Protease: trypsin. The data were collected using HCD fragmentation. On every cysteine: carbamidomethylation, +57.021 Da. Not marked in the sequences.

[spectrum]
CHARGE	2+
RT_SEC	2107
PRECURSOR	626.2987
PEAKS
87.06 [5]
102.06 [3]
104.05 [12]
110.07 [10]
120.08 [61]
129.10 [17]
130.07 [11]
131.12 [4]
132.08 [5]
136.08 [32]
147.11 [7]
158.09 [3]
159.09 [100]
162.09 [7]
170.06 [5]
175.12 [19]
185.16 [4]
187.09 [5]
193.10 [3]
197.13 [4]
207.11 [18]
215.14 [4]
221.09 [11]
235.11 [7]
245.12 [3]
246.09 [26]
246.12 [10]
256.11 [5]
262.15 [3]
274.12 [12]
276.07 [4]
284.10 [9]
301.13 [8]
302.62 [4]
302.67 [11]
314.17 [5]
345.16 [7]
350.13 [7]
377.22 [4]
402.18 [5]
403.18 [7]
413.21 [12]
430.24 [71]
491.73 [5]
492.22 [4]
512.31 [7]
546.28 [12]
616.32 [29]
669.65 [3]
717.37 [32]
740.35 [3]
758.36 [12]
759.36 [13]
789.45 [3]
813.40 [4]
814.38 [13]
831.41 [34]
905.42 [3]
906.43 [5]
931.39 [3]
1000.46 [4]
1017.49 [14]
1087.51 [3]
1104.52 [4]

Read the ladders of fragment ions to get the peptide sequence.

At charge 2+, a precursor m/z of 626.2987 gives a neutral mass of 1250.583 Da.

y ions read from the C-terminal end; the starting point is water plus a proton (19.018):
y1 175.12: +156.10 = R
y2 262.15: +87.03 = S
y4 430.24: +168.09 = a gap that could be A + P
y5 616.32: +186.08 = W
y6 717.37: +101.05 = T
y7 831.41: +114.04 = N
y8 1017.49: +186.08 = W
y9 1104.52: +87.03 = S
Mass difference, last y ion to MH+: 147.07 = F

The steps fix FSWNTW{168.09}SR, where a mass stands for residues that they leave open.

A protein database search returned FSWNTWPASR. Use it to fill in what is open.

- PA: calculated 168.090, observed 168.09
The peptide's calculated mass is 1250.583 Da.

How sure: 99%
Matched peaks:
* 87.06 = imm. N
* 120.08 = imm. F
* 158.09 = y1-NH3+
* 159.09 = imm. W
* 175.12 = y1+
* 207.11 = a2+
* 235.11 = b2+
* 245.12 = y2-NH3+
* 246.12 = internal SW-CO
* 256.11 = internal SW-H2O
* 262.15 = y2+
* 274.12 = internal SW
* 301.13 = internal WN
* 402.18 = internal WNT
* 403.18 = b3-H2O+
* 413.21 = y4-NH3+
* 430.24 = y4+
* 616.32 = y5+
* 717.37 = y6+
* 813.40 = y7-H2O+
* 814.38 = y7-NH3+
* 831.41 = y7+
* 1000.46 = y8-NH3+
* 1017.49 = y8+
* 1104.52 = y9+